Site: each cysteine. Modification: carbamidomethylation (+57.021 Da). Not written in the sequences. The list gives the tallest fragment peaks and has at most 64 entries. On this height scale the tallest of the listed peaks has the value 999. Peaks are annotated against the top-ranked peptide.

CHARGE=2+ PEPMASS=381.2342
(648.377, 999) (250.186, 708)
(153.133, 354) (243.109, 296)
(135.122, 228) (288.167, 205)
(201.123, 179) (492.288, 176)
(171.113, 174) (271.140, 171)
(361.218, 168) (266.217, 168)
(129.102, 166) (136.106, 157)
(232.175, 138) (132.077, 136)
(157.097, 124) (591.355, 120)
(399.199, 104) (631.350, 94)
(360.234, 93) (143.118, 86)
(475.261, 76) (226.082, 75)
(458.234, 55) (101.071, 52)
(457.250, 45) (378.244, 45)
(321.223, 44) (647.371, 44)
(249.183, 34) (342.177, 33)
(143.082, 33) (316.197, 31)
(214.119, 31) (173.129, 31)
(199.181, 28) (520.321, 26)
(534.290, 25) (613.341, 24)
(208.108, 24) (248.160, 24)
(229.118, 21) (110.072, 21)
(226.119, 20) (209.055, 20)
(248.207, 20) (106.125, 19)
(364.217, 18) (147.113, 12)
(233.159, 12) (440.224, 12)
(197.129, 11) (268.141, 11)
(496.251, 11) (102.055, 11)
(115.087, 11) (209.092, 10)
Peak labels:
153.133  y1
250.186  y2
378.244  y3
492.288  y4
591.355  y5
648.377  y6
171.113  b2
135.122  y1-18
136.106  y1-17
232.175  y2-18
233.159  y2-17
360.234  y3-18
361.218  y3-17
475.261  y4-17
631.350  y6-17
143.118  a2
129.102  internal GV-28
157.097  internal GV
214.119  internal VN
226.119  internal QP
243.109  internal NQ
271.140  internal GVN
342.177  internal VNQ
399.199  internal GVNQ
101.071  Imm-Q
Peptide: IGVNQPK[Label:13C(6)]
Est. probability: 0.99
Molecular formula: C27[13C]6H58N10O10 | Mass error: -0.0 ppm | Matched intensity: 76% | Bonds covered: 6 of 6 | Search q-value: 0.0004 | Species: Mus musculus | Residues the ladder does not order: none

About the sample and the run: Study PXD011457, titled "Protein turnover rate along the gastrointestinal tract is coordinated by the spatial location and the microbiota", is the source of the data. Origin (species): Mus musculus. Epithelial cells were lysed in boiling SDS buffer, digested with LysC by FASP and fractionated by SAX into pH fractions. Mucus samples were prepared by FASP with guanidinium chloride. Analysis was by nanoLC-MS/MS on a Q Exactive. Sample conditions: treatment: germ-free. Acquired with HCD fragmentation.